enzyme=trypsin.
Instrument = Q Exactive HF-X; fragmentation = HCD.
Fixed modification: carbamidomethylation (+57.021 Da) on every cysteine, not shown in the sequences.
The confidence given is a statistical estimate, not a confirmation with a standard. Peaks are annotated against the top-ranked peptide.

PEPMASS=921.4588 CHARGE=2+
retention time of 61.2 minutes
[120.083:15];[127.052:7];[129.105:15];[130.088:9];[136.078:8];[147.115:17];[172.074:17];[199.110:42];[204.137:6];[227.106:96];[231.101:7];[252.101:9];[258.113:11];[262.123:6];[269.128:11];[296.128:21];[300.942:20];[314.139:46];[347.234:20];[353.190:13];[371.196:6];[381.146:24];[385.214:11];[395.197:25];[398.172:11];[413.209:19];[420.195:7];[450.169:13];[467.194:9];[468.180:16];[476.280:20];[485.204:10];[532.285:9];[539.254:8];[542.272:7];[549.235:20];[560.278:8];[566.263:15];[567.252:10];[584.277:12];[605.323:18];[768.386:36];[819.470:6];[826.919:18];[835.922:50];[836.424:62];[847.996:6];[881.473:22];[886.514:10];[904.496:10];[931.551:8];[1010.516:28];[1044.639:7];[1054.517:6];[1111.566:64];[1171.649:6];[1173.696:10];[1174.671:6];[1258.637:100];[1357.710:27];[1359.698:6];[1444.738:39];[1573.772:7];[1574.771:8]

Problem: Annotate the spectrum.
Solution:
* 120.083 = imm. F
* 129.105 = y(1)-H2O
* 130.088 = y(1)-NH3
* 136.078 = imm. Y
* 147.115 = y(1)
* 172.074 = b(2)
* 199.110 = internal PE-CO
* 227.106 = internal PE
* 231.101 = internal TE
* 252.101 = b(3)-NH3
* 269.128 = b(3)
* 296.128 = internal PES-H2O
* 314.139 = internal PES
* 347.234 = y(3)
* 381.146 = b(4)-NH3
* 398.172 = b(4)
* 413.209 = internal PESV
* 467.194 = b(5)-H2O
* 468.180 = b(5)-NH3
* 476.280 = y(4)
* 485.204 = b(5)
* 560.278 = internal PESVF
* 566.263 = b(6)-H2O
* 567.252 = b(6)-NH3
* 584.277 = b(6)
* 605.323 = y(5)
* 768.386 = y(6)
* 826.919 = y(14)-H2O²⁺
* 835.922 = y(14)²⁺
* 836.424 = y(14)²⁺ isotope
* 881.473 = y(7)
* 1010.516 = y(8)
* 1111.566 = y(9)
* 1258.637 = y(10)
* 1357.710 = y(11)
* 1444.738 = y(12)
* 1573.772 = y(13)
* 1574.771 = y(13) isotope

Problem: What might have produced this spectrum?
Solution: GNPESVFTEIYEESLK, probability 99%